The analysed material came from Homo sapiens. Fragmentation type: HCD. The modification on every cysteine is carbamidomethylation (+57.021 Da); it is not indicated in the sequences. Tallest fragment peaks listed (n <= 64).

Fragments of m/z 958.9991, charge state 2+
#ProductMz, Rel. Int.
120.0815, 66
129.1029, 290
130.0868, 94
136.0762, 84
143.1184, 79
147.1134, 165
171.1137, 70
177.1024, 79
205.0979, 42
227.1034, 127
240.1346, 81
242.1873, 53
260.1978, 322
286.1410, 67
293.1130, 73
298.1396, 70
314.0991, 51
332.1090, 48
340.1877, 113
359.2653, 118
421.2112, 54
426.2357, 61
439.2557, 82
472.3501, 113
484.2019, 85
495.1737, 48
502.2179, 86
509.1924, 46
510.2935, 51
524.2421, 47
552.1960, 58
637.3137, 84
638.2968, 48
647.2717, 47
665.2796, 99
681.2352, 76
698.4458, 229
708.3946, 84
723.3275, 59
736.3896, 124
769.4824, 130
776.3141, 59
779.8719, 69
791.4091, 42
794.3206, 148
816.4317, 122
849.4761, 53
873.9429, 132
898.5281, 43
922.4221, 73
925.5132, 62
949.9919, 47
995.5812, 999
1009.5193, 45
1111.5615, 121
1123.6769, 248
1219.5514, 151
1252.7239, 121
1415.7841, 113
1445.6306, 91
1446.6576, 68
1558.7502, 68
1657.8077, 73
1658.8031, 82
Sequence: GIDSEYEKPEAPELVLK (very high)
Chemical formula: C86H137N19O30; Calculated mass: 1915.9779 Da; Error: +3.0 ppm; Bond coverage: 13 of 16
Peaks accounted for: 129.1029 -> y1-H2O, 130.0868 -> y1-NH3, 136.0762 -> imm. Y, 143.1184 -> a2, 147.1134 -> y1, 171.1137 -> b2, 227.1034 -> internal PE, 242.1873 -> y2-H2O, 260.1978 -> y2, 286.1410 -> b3, 293.1130 -> internal EY, 298.1396 -> internal PEA, 314.0991 -> internal DSE-H2O, 332.1090 -> internal DSE, 340.1877 -> internal PEL, 359.2653 -> y3, 421.2112 -> internal YEK, 426.2357 -> internal KPEA, 439.2557 -> internal PELV, 472.3501 -> y4, 484.2019 -> b5-H2O, 495.1737 -> internal DSEY, 502.2179 -> b5, 509.1924 -> internal SEYE, 647.2717 -> b6-H2O, 665.2796 -> b6, 698.4458 -> y6, 708.3946 -> y12^2, 723.3275 -> b13^2, 769.4824 -> y7, 776.3141 -> b7-H2O, 779.8719 -> b14^2, 794.3206 -> b7, 816.4317 -> y14^2, 873.9429 -> y15^2, 898.5281 -> y8, 922.4221 -> b8, 949.9919 -> precursor-H2O^2, 995.5812 -> y9, 1123.6769 -> y10, 1219.5514 -> b11, 1252.7239 -> y11, 1415.7841 -> y12, 1558.7502 -> b14, 1657.8077 -> b15, 1658.8031 -> b15 isotope